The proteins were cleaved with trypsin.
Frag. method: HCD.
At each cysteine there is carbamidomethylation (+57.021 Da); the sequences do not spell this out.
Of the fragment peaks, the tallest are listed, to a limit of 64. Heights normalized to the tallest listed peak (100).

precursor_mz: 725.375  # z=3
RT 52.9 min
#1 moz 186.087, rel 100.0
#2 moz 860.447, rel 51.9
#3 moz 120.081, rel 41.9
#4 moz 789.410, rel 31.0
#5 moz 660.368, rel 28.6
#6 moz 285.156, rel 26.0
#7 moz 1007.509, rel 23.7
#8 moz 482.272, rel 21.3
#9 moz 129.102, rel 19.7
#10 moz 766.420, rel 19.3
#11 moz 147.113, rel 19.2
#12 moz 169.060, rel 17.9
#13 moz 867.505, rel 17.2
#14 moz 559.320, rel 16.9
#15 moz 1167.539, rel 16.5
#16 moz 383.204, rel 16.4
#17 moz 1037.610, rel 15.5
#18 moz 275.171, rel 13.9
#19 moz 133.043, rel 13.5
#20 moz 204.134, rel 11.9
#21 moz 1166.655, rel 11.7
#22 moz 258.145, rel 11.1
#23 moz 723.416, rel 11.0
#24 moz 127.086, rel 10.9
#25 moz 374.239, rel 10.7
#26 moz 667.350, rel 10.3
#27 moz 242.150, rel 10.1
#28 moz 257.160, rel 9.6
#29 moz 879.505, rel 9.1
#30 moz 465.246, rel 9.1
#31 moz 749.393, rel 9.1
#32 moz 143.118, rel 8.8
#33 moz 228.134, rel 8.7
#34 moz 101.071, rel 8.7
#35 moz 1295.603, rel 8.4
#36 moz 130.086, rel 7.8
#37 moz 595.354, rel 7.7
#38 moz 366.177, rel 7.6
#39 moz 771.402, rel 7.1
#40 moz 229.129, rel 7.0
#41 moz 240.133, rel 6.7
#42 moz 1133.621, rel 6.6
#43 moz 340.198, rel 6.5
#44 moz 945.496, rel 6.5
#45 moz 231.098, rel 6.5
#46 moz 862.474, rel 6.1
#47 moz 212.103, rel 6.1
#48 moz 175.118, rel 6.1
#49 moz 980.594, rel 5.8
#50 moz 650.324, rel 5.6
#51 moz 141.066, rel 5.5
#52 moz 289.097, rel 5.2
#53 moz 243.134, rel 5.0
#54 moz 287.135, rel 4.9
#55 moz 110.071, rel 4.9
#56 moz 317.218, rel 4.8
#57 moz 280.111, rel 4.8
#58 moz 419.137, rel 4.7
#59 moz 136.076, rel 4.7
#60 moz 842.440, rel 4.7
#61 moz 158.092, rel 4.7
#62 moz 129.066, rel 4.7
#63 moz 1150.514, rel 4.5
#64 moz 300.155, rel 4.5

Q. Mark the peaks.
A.
101.071	immonium Q
120.081	immonium F
129.102	y1-H2O
130.086	y1-NH3
133.043	immonium C(cam)
147.113	y1
158.092	a2
169.060	b2-NH3
186.087	b2
212.103	int(PN)
228.134	int(QV)
231.098	int(ET)
242.150	int(IQ)
257.160	a3
258.145	y2-NH3
275.171	y2
285.156	b3
287.135	int(TGQ)
289.097	int(QC)
374.239	y3
383.204	int(PNK[Carbamyl])
482.272	int(VPNK[Carbamyl])
559.320	y5
595.354	int(PNK[Carbamyl]VI)
650.324	b6-NH3
660.368	y6
667.350	b6
723.416	int(PNK[Carbamyl]VIQ)
749.393	b7-NH3
766.420	b7
771.402	y7-H2O
789.410	y7
842.440	y8-H2O
860.447	y8
862.474	b8-NH3
879.505	b8
1007.509	y9
1150.514	y10-NH3
1167.539	y10
1295.603	y11

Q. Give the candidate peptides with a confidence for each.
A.
  ANVPNK[Carbamyl]VIQCFAETGQVQK (almost certain, 99%)

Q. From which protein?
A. Clathrin heavy chain 1 (CLTC, Q00610), residues 482 to 500.